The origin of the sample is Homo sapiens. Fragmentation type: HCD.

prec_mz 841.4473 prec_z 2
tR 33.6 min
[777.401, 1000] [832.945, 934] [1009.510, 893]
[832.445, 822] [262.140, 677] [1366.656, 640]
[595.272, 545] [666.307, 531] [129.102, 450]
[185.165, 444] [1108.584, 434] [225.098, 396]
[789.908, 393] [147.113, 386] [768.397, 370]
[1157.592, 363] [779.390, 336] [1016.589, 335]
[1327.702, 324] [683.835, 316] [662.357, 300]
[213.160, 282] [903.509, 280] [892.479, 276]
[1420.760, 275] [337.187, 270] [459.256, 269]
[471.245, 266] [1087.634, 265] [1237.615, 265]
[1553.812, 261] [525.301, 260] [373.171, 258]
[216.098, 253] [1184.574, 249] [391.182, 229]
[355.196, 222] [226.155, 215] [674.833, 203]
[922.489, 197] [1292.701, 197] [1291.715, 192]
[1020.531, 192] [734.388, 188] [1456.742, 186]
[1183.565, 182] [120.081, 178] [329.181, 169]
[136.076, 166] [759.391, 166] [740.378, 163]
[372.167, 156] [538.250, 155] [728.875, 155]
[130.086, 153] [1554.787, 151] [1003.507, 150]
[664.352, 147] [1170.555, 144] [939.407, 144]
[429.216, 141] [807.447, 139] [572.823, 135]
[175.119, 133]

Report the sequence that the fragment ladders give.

For the precursor at m/z 841.4473 in charge state 2+, the neutral mass is 1680.880 Da.

With water plus a proton (19.018) as the starting point, the y ladder from the C-terminus reads:
y1 147.113: +128.095 = K
y2 262.140: +115.027 = D
y3 391.182: +129.042 = E
y4 538.250: +147.068 = F
y5 595.272: +57.022 = G
y6 666.307: +71.035 = A
y7 779.390: +113.083 = L/I
y8 892.479: +113.089 = L/I
y9 1020.531: +128.052 = Q
y10 1157.592: +137.061 = H
y12 1327.702: +170.110 = a gap (could be A + V, or G + L/I, in either order)
y13 1456.742: +129.040 = E
y14 1553.812: +97.070 = P
Last y -> MH+ (whole peptide): 128.08 = K

The b ions, taken from the N-terminus, build up from a proton (1.007):
b2 226.155: +225.148 = a gap (could be K + P, in either order)
b3 355.196: +129.041 = E
b5 525.301: +170.105 = a gap (could be A + V, or G + L/I, in either order)
b6 662.357: +137.056 = H
b8 903.509: +241.152 = a gap (could be L/I + Q, in either order)
b9 1016.589: +113.080 = L/I
b10 1087.634: +71.045 = A
b12 1291.715: +204.081 = a gap (could be F + G, in either order)
b13 1420.760: +129.045 = E
End of the b ladder to MH+ - H2O: 243.12 = a gap (could be D + K, or G + W, or R + S, in either order)

Putting the steps together: KPE[170.105]HQLLAGFEDK. This is not a full sequence. Any L could be I.

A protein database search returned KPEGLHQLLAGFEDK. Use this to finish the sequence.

GL accounts for the 170.105 gap (calc. 170.106).
The whole peptide comes to 1680.884 Da, against 1680.880 measured.

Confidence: 99%
Marked peaks: 120.081: immonium F | 129.102: y1-H2O | 130.086: y1-NH3 | 147.113: y1 | 226.155: b2 | 262.140: y2 | 337.187: b3-H2O | 355.196: b3 | 373.171: y3-H2O | 391.182: y3 | 525.301: b5 | 538.250: y4 | 572.823: b11++ | 595.272: y5 | 662.357: b6 | 664.352: y12++ | 666.307: y6 | 728.875: y13++ | 759.391: b14-H2O++ | 768.397: b14++ | 777.401: y14++ | 779.390: y7 | 832.445: p-H2O++ | 832.945: p-NH3++ | 892.479: y8 | 903.509: b8 | 1003.507: y9-NH3 | 1016.589: b9 | 1020.531: y9 | 1087.634: b10 | 1157.592: y10 | 1291.715: b12 | 1327.702: y12 | 1420.760: b13 | 1456.742: y13 | 1553.812: y14